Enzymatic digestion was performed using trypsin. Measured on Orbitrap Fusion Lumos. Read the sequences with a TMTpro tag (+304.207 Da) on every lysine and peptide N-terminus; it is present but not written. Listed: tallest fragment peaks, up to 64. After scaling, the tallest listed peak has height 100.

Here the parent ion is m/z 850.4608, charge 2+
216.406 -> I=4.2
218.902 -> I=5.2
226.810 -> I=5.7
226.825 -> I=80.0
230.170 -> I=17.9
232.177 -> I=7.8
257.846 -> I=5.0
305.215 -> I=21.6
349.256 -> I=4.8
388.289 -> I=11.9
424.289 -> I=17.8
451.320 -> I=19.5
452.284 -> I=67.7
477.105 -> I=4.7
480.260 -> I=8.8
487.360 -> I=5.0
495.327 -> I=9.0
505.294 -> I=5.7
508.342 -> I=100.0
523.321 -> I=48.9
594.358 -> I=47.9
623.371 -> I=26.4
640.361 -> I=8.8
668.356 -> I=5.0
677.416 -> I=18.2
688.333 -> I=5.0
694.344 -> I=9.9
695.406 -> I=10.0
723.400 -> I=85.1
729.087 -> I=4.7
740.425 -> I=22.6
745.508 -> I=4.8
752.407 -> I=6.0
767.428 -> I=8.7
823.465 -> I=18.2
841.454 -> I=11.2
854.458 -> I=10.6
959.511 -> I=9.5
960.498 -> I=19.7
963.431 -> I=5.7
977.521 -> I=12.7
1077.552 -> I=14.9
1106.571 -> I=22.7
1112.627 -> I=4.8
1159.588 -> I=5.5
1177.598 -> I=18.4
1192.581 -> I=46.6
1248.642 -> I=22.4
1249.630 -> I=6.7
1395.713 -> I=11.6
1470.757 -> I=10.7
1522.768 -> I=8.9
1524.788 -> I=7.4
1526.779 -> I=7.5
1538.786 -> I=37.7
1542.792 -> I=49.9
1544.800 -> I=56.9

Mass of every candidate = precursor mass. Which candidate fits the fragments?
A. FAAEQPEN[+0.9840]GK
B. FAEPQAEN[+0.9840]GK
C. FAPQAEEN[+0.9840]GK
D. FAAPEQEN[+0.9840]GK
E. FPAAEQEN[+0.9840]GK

(A)
Tally of matched b and y ions: 14 for A, 10 for B, 10 for C, 12 for D and 8 for E.

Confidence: 99%
Fragment annotation: 451.320 = y1 +K | 508.342 = y2 +G | 623.371 = y3 +N[+0.9840] | 752.407 = y4 +E | 977.521 = y6 +QP | 1106.571 = y7 +E | 1177.598 = y8 +A | 1248.642 = y9 +A | 452.284 = b1 +F | 523.321 = b2 +A | 594.358 = b3 +A | 723.400 = b4 +E | 1077.552 = b7 +QPE | 1192.581 = b8 +N[+0.9840] | 959.511 = y6-H2O | 960.498 = y6-NH3 | 480.260 = y6-H2O²⁺ | 1159.588 = y8-H2O | 424.289 = a1 | 495.327 = a2 | 695.406 = a4 | 841.454 = precursor-H2O²⁺ | 305.215 = tag ion